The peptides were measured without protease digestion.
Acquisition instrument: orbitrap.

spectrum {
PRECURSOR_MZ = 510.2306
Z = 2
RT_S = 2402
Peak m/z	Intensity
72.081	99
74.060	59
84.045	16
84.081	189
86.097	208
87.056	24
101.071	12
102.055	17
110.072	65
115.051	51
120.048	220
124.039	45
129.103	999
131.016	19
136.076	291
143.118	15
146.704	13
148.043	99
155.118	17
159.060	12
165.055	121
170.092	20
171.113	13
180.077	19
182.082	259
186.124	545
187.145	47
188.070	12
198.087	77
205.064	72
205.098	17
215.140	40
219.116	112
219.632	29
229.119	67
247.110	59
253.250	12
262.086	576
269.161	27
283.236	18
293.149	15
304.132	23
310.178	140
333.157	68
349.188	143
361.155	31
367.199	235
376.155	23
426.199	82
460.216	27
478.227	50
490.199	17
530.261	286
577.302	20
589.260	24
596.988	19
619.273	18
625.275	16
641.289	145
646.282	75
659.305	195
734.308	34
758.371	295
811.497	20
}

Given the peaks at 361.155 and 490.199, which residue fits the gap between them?
The difference is 129.044, which corresponds to glutamate (E), residue mass 129.043.

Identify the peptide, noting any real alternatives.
{"GGM(ox)VEYGKY": "99%"}

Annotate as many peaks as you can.
* 72.081 = V immonium
* 84.045 = E-H2O immonium
* 84.081 = K-NH3 immonium
* 87.056 = a2
* 102.055 = E immonium
* 115.051 = b2
* 136.076 = Y immonium
* 182.082 = y1
* 186.124 = GK internal
* 198.087 = b3-CH4SO
* 205.064 = GM(ox) internal
* 219.116 = M(ox)V-CO internal
* 229.119 = VE internal
* 247.110 = M(ox)V internal
* 262.086 = b3
* 293.149 = y2-NH3
* 304.132 = GM(ox)V internal
* 310.178 = y2
* 333.157 = a4
* 349.188 = y3-H2O
* 361.155 = b4
* 367.199 = y3
* 376.155 = M(ox)VE internal
* 426.199 = b5-CH4SO
* 478.227 = precursor-CH4SO^2+
* 490.199 = b5
* 530.261 = y4
* 589.260 = b6-CH4SO
* 641.289 = y5-H2O
* 646.282 = b7-CH4SO
* 659.305 = y5
* 758.371 = y6

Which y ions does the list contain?
y1, y2, y3, y4, y5 and y6.

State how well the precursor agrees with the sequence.
Against the calculated m/z of 510.2288, the error is +3.6 ppm.